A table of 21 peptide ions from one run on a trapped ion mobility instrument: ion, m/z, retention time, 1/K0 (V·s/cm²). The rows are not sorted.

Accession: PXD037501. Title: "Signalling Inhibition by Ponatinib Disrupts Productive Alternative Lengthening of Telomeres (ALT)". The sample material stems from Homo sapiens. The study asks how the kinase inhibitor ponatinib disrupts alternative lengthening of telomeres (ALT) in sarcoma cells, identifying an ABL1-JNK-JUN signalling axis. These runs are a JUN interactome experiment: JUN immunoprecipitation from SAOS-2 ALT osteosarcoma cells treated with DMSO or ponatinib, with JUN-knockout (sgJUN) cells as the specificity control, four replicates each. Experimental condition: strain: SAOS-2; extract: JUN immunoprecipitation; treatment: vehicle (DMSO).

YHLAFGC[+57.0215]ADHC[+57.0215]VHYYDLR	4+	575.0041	44.5	0.834
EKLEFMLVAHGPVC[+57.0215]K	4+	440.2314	46.6	0.744
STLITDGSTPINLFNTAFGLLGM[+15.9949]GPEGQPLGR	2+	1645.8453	92.6	1.461
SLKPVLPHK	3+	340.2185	14.4	0.673
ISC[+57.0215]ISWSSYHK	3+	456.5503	29.5	0.744
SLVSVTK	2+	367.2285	17.9	0.703
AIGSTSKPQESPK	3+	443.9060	10.3	0.711
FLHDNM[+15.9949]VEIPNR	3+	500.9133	31.2	0.775
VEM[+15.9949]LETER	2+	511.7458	14.6	0.818
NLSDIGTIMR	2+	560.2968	50.2	0.828
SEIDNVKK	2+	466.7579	6.8	0.764
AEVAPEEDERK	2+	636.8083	10.5	0.868
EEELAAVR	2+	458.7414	20.1	0.773
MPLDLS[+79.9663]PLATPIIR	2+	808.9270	85.3	1.038
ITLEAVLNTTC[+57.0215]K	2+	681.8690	59.8	0.924
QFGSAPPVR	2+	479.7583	21.1	0.759
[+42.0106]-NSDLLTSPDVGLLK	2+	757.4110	76.9	0.983
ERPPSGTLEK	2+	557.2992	11.0	0.822
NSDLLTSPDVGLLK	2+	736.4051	67.7	0.973
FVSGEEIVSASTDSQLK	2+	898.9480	51.7	1.074
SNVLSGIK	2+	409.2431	24.0	0.721